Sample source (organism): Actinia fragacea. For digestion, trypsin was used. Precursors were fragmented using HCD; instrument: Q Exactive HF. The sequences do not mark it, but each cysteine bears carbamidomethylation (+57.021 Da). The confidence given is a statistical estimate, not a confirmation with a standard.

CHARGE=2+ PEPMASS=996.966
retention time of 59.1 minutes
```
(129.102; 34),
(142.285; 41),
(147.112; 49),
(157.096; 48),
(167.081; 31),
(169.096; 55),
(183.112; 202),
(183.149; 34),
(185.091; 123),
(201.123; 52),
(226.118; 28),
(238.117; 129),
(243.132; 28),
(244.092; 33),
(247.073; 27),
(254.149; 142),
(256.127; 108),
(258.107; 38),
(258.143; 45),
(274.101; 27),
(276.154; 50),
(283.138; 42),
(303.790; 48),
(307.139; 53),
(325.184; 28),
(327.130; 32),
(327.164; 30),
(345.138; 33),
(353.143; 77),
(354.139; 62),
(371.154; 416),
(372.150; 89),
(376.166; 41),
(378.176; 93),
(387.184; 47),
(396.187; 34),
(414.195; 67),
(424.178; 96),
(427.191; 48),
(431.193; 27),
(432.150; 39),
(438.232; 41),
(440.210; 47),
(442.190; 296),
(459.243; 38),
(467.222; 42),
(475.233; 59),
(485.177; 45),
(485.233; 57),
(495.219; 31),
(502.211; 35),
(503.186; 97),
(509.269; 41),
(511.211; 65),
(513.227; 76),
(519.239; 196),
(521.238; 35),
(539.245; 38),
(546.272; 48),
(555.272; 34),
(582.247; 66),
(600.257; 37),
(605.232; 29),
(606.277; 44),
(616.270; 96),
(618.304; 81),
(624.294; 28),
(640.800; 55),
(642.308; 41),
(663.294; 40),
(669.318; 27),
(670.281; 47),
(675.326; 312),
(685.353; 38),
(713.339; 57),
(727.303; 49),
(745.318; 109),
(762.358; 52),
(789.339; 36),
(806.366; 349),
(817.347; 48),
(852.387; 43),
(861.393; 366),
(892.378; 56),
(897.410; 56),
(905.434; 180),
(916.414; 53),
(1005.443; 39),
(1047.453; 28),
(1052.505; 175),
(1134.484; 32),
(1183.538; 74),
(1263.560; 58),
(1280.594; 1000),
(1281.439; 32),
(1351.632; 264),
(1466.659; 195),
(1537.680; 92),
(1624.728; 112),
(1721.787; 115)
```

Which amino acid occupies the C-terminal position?
K, that is, lysine.

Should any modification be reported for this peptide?
No reportable modification.

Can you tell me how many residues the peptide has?
The peptide is 19 residues long.

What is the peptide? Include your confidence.
ISAPSADAPMFVMGVNEEK - secure

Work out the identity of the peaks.
129.102  y1-18
147.112  y1
157.096  internal GV
167.081  internal PS-18
169.096  internal AP
183.112  b2-18
185.091  internal PS
201.123  b2
238.117  internal SAP-18
244.092  internal NE
254.149  b3-18
256.127  internal SAP
258.107  internal ADA
258.143  y2-18
274.101  internal SAD
276.154  y2
327.164  internal APSA
345.138  internal SADA
371.154  internal PSAD
376.166  internal PMF
387.184  y3-18
438.232  b5-18
442.190  internal PSADA
475.233  internal PMFV
502.211  y4-17
509.269  b6-18
519.239  y4
539.245  internal PSADAP
606.277  internal PMFVM
618.304  y5
624.294  b7-18
640.800  y11^2
642.308  b7
663.294  internal PMFVMG
675.326  y6
685.353  a8
713.339  b8
789.339  y7-17
806.366  y7
852.387  y16-18^2
861.393  y16^2
905.434  y8
1052.505  y9
1183.538  y10
1263.560  y11-17
1280.594  y11
1351.632  y12
1466.659  y13
1537.680  y14
1624.728  y15
1721.787  y16

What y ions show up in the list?
y1, y2, y4, y5, y6, y7, y8, y9, y10, y11, y12, y13, y14, y15 and y16.

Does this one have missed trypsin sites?
There are none.

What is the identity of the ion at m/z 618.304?
The peak at m/z 618.304 is y5: the last 5 residues (VNEEK), charge 1+.